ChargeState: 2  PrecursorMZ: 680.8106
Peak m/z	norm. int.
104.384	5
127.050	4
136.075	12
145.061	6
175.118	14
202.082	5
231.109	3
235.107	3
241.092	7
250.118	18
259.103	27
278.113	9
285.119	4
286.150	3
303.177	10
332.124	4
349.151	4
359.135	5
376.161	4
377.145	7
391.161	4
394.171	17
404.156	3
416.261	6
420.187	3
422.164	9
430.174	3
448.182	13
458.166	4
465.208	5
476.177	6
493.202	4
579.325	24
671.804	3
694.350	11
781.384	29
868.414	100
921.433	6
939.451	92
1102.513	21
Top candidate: GSNYASSDYIQR - 99%
Elemental formula: C57H85N17O22
Calculated mass: 1359.6055 Da
Intensity explained: 89%
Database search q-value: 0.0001
Protein's organism: Marchantia polymorpha
Measured neutral mass: 1359.607 Da
Residues the ladder does not order: G1-S2
Explained peaks:
- 175.12: y1+
- 303.18: y2+
- 416.26: y3+
- 579.33: y4+
- 694.35: y5+
- 781.38: y6+
- 868.41: y7+
- 939.45: y8+
- 1102.51: y9+
- 145.06: b2+
- 259.10: b3+
- 422.16: b4+
- 493.20: b5+
- 286.15: y2-NH3+
- 921.43: y8-H2O+
- 127.05: b2-H2O+
- 241.09: b3-H2O+
- 404.16: b4-H2O+
- 476.18: b5-NH3+
- 231.11: a3+
- 394.17: a4+
- 465.21: a5+
- 671.80: parent-H2O++
- 202.08: int(SN)
- 235.11: int(YA)
- 250.12: int(NY-CO)
- 278.11: int(NY)
- 349.15: int(NYA)
- 136.08: imm. Y

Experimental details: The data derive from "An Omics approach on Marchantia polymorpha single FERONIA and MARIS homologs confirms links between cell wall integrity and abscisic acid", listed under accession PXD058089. Sample: Marchantia polymorpha. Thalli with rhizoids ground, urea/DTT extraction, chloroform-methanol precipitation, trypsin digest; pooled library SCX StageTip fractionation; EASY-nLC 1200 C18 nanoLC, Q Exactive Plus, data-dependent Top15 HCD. Sample conditions: run type: fraction series; material: thallus with rhizoids; pooled conditions: Tak-1, Tak-2, Mpfer-1, Mpmri-1; extract: strong cation exchange fractionation; fraction: SCX fraction 5. Digestion of the proteins employed trypsin. Data were collected with HCD fragmentation on Q Exactive Plus.